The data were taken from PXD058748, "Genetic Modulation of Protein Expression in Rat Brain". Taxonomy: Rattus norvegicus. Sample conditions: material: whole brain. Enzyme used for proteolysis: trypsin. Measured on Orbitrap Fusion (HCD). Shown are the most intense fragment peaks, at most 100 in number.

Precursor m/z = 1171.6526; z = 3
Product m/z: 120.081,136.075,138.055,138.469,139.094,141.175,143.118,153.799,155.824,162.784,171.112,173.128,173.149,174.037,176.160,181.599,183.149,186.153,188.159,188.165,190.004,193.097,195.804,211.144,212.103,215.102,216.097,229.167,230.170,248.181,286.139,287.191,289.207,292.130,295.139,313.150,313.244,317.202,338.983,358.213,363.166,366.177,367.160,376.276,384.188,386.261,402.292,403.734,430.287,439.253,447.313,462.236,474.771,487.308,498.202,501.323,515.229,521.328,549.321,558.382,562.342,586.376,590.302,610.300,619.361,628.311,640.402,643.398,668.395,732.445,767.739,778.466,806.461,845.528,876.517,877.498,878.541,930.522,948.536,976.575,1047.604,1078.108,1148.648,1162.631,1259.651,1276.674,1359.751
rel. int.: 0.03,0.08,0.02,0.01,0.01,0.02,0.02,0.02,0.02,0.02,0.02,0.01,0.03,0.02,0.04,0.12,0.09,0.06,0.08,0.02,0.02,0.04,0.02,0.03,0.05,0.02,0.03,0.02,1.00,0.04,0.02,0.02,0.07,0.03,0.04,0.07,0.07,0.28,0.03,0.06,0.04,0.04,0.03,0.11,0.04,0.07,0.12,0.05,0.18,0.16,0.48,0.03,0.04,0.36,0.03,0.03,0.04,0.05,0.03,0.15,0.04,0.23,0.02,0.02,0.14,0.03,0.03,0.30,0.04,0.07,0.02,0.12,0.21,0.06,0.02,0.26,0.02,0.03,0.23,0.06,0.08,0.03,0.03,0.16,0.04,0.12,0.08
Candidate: [TMT6plex]-SLGVGYAAVDNPIFYK[TMT6plex]PNTAMLLGDAK[TMT6plex] [confident, 99%]
Modified residues: a TMT 6/10/11-plex tag on the N-terminus, a TMT 6/10/11-plex tag on K16 and a TMT 6/10/11-plex tag on K27
Share of listed intensity explained: 80%
Cleavages seen: 20 of 26
Organism: Rattus norvegicus
Measured neutral mass: 3511.936 Da
Residues whose order the peaks leave open: P12-K16, P17-N18, T19-A20
Fragment matches: y1 at 376.28, y2 at 447.31, y3 at 562.34, y4 at 619.36, y5 at 732.45, y6 at 845.53, y7 at 976.58, y9 at 1148.65, y11 at 1359.75, b1 at 317.20, b2 at 430.29, b3 at 487.31, b4 at 586.38, b5 at 643.40, b6 at 806.46, b7 at 877.50, b8 at 948.54, b9 at 1047.60, b10 at 1162.63, b11 at 1276.67, y5-NH3(2+) at 358.21, b8-H2O at 930.52, b11-NH3 at 1259.65, a1 at 289.21, a2 at 402.29, a4 at 558.38, a6 at 778.47, int LG-CO at 143.12, int LG at 171.11, int PI-CO at 183.15, int PI at 211.14, int NP at 212.10, int VD at 215.10, int NT at 216.10, int AVD at 286.14, int GYA at 292.13, int PNT-H2O at 295.14, int PNT at 313.15, int GYAA at 363.17, int PNTA at 384.19, int PNTAM at 515.23, int YK[TMT6plex] at 521.33, int PNTAML at 628.31, int FYK[TMT6plex] at 668.40, imm F at 120.08, imm Y at 136.08, intact tag at 230.17